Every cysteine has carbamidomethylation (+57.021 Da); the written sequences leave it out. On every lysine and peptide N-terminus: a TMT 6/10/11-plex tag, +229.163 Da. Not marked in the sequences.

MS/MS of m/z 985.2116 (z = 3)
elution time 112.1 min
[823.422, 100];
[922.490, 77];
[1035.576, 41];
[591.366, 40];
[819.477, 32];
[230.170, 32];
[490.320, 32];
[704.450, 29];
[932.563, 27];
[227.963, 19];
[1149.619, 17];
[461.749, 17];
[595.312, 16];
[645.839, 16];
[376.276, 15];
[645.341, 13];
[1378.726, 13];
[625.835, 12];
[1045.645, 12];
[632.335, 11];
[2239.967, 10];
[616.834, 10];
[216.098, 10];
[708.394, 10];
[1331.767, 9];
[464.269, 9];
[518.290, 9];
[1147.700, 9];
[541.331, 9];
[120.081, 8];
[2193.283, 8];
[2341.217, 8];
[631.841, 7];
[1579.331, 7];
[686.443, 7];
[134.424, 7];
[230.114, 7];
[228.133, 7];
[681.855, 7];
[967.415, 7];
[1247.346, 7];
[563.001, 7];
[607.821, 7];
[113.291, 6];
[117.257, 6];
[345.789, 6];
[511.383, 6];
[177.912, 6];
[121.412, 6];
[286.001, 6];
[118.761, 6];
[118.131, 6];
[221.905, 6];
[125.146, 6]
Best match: YAMLDVLNTGAMIGQTLIDLTNK (very high)
PTMs: only the fixed ones; Intensity explained: 66%; Bond coverage: 16 of 22; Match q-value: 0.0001; Precursor neutral mass: 2952.613 Da
Assigned peaks: internal NT at 216.098; internal LN at 228.133; internal QT at 230.114; whole tag at 230.170; y1 at 376.276; b2 at 464.269; y2 at 490.320; y3 at 591.366; b3 at 595.312; y4-H2O at 686.443; y4 at 704.450; b4 at 708.394; y5 at 819.477; b5 at 823.422; b6 at 922.490; y6 at 932.563; b7 at 1035.576; y7 at 1045.645; b8 at 1149.619; y10 at 1331.767; b11 at 1378.726

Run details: Sample from Drosophila melanogaster. Experimental condition: material: embryos; time: 18-24 h after egg laying; extract: anti-HA immunoprecipitation; mixed conditions: BRWD3-HA IP and Oregon-R control IP, 3 replicates each. Proteins were cut into peptides with trypsin. Which instrument and fragmentation? Orbitrap Fusion and HCD.